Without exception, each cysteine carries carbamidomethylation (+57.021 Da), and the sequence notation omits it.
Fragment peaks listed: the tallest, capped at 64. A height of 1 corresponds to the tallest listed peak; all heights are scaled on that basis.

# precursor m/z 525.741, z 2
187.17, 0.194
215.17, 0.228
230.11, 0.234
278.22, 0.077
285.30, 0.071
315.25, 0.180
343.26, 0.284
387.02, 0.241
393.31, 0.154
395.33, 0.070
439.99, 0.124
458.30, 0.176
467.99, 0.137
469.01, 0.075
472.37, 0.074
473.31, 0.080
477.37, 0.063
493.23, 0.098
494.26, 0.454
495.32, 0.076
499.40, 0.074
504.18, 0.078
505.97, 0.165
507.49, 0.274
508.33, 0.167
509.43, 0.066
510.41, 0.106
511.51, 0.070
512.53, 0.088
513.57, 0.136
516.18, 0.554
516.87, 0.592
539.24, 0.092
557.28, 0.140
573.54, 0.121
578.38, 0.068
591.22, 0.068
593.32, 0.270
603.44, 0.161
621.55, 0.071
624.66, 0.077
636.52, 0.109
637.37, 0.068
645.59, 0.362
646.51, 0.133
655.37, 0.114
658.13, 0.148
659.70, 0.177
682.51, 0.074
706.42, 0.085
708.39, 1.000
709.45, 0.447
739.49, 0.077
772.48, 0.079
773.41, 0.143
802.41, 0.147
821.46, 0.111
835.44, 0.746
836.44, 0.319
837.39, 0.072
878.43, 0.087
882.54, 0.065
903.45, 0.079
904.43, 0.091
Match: DGGLDVTDMK
Posterior probability: 99%
Lower-ranked matches: none close
Formula: C42H71N11O18S | Theoretical neutral mass: 1049.4699 Da | Matched intensity: 42% | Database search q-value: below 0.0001 | Order not fixed by the main ion series: D1-G2
Fragment ions:
ion	m/z
y6	708.39
precursor-H2O^2+	516.87
y4	494.26
y6 iso1	709.45
b4	343.26
y5	593.32
b3	230.11
a4	315.25
b5	458.30
y3	393.31
b8	773.41
b6	557.28
y8^2+	439.99
y7	821.46
b6-H2O	539.24
b9	904.43
y8	878.43
y2	278.22
y4 iso1	495.32

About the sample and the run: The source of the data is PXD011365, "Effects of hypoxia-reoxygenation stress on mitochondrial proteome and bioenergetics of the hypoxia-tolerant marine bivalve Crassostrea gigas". Sampled organism(s): Magallana gigas. Experimental condition: material: gill mitochondria; extract: phosphoprotein-enriched mitochondrial proteins. The proteins underwent trypsin digestion. The fragment scans are low resolution (about ±0.5 m/z).